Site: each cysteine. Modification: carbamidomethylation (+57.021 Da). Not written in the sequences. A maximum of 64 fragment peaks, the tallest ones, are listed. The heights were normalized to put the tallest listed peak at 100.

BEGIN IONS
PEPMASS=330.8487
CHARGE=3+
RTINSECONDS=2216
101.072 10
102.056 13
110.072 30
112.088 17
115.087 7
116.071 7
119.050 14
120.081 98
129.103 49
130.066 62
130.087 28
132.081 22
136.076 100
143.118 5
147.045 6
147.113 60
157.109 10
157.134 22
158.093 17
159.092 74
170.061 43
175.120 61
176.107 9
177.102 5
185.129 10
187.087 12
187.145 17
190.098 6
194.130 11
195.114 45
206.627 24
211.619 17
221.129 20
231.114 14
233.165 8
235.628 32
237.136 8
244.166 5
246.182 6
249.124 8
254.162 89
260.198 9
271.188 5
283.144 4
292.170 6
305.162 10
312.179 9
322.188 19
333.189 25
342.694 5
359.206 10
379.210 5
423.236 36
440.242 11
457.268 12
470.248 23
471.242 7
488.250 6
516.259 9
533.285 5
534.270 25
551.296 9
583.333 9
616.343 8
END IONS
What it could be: {"RPWQTFR": "99%"}
Modified residues: none | Molecular formula: C46H67N15O10 | Calculated monoisotopic mass: 989.5195 Da | Error: +4.8 ppm | Backbone bonds with an ion: 5 of 6 | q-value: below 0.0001 | Observed mass: 989.524 Da | Stretches of unproven order: R1-P2
Fragment annotation:
  120.08 immonium F
  254.16 b2
  159.09 immonium W
  175.12 y1
  423.24 y3
  534.27 y4-NH3
  322.19 y2
  211.62 b3-H2O++
  112.09 immonium R-NH3
  158.09 y1-NH3
  440.24 b3
  157.11 y1-H2O
  305.16 y2-NH3
  101.07 immonium Q
  551.30 y4
  237.14 b2-NH3
  533.29 y4-H2O

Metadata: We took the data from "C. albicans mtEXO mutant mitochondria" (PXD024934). The sample originates from Candida albicans. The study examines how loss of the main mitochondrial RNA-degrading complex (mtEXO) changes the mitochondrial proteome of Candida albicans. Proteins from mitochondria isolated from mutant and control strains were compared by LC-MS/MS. Sample conditions: material: isolated mitochondria; extract: FASP trypsin digest. Proteolytic enzyme: trypsin. Which instrument and fragmentation? LTQ Orbitrap Elite and HCD.